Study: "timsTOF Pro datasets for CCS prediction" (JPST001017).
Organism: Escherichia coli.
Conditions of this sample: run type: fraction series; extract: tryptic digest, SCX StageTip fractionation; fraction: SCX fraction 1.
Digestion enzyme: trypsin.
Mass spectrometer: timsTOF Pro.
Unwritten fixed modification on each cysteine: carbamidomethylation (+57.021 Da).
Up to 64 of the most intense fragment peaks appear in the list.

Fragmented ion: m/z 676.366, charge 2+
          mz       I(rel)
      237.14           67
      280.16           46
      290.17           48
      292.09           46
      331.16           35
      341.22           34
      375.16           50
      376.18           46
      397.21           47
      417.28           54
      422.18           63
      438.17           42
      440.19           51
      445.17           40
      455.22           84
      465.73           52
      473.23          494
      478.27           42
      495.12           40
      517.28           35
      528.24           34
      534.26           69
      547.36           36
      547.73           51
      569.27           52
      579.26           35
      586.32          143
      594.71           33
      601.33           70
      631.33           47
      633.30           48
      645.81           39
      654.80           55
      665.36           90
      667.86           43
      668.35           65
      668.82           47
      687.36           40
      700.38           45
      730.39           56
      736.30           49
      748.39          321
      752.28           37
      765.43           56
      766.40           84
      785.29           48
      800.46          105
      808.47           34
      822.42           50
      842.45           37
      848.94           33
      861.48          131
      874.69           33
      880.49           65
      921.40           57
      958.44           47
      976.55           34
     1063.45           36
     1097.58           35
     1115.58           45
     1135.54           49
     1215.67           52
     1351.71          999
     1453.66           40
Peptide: HVDSLITIPNDK (prob. 99%)
Calculated mass: 1350.7143 Da
Explained intensity: 55%
Backbone bonds with an ion: 6 of 11
Protein match: Cell division protein FtsZ (ftsZ, P0A9A8)
Protein positions: 156-167
Peaks accounted for:
237.14  b2
376.18  y3
455.22  y4-H2O
473.23  y4
586.32  y5
665.36  b6
667.86  precursor-NH3²⁺
687.36  y6
748.39  b7-H2O
766.40  b7
800.46  y7
861.48  b8-H2O
976.55  b9
1097.58  y10-H2O
1115.58  y10
1351.71  precursor